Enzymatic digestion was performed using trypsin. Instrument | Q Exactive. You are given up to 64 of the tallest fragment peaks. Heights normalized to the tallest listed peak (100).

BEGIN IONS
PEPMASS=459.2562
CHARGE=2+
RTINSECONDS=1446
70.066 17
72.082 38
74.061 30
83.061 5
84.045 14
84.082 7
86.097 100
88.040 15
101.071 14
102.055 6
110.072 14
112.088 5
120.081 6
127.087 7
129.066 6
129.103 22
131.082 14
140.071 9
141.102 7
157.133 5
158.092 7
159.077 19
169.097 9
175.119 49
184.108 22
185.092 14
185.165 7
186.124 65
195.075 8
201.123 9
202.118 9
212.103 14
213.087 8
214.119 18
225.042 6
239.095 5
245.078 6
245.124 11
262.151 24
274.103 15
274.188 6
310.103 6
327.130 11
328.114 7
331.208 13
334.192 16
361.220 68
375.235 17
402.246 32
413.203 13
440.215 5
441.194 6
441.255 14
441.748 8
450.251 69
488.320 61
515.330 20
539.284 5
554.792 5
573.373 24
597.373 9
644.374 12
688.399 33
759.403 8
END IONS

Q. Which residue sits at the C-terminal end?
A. Arginine, written R.

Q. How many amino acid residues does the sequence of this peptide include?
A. The peptide has 8 residues.

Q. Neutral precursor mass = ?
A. Take the m/z, subtract 1.00728, multiply what remains by 2, and you get 916.498 Da.

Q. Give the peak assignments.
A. 175.119 y1; 262.151 y2; 361.220 y3; 573.373 y5; 688.399 y6; 158.092 y1-NH3; 245.124 y2-NH3; 212.103 b2-H2O; 213.087 b2-NH3; 327.130 b3-H2O; 328.114 b3-NH3; 440.215 b4-H2O; 441.194 b4-NH3; 539.284 b5-H2O; 101.071 a1; 202.118 a2; 450.251 parent-H2O++; 72.082 Imm-V; 74.061 Imm-T; 84.045 Imm-Q-NH3; 86.097 Imm-L/I; 88.040 Imm-D; 112.088 Imm-R-NH3

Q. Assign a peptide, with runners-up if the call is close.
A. QTDLVVSR
P(correct): 0.99
Looks chimeric with: TGDELAGVR/2 at m/z 459.24, with 159.077 b2; 274.103 b3; 274.188 y2; 331.208 y3; 402.246 y4; 515.330 y5; 644.374 y6; 759.403 y7